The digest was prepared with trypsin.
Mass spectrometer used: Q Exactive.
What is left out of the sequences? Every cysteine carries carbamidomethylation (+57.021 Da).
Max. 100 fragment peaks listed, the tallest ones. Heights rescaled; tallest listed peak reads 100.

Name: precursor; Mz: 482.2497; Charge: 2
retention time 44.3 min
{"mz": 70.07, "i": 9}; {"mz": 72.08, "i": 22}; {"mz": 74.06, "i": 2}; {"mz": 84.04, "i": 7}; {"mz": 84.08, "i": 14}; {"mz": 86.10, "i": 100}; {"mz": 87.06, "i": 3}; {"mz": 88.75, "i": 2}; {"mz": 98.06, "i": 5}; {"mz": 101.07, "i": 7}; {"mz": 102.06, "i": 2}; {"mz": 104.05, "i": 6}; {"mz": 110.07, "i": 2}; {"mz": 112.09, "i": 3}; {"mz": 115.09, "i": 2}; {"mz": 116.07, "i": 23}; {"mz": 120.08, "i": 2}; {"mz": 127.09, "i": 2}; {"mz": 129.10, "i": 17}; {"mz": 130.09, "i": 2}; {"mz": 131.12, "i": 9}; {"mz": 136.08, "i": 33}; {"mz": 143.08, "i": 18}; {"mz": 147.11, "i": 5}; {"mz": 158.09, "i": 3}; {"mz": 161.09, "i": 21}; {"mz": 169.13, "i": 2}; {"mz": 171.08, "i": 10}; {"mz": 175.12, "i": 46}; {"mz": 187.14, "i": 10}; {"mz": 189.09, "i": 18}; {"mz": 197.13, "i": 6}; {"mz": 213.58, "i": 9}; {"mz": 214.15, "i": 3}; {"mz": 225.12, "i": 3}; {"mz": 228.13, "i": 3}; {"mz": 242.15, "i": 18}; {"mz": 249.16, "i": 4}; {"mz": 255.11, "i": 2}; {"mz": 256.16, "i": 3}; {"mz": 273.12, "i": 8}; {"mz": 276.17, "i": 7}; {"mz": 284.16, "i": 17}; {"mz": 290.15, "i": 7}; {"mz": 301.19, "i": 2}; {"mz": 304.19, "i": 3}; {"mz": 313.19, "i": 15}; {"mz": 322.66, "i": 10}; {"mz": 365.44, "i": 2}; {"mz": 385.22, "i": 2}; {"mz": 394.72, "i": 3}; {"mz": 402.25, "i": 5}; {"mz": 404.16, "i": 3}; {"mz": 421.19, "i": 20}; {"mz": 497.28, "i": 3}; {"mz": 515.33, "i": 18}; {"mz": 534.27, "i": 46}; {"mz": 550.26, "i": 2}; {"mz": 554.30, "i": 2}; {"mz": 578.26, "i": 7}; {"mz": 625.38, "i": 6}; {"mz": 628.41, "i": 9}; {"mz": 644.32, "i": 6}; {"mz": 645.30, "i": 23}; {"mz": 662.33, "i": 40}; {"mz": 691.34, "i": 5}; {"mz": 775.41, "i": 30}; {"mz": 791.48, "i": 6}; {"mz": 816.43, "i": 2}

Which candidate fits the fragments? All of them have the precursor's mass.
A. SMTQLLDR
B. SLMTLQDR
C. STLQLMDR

Which one? C, STLQLMDR.

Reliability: 99%
Annotation: 86.10 (Imm-L/I); 175.12 (y1+); 534.27 (y4+); 662.33 (y5+); 775.41 (y6+); 645.30 (y5-NH3+); 161.09 (a2+); 421.19 (y3+); 242.15 (internal LQ); 189.09 (b2+); 284.16 (b3-H2O+); 171.08 (b2-H2O+); 322.66 (y5-H2O++); 273.12 (y2-NH3+); 290.15 (y2+); 101.07 (Imm-Q); 84.04 (Imm-Q-NH3); 644.32 (y5-H2O+); 104.05 (Imm-M); 112.09 (Imm-R-NH3); 158.09 (y1-NH3+); 214.15 (internal LQ-CO); 404.16 (y3-NH3+); 74.06 (Imm-T)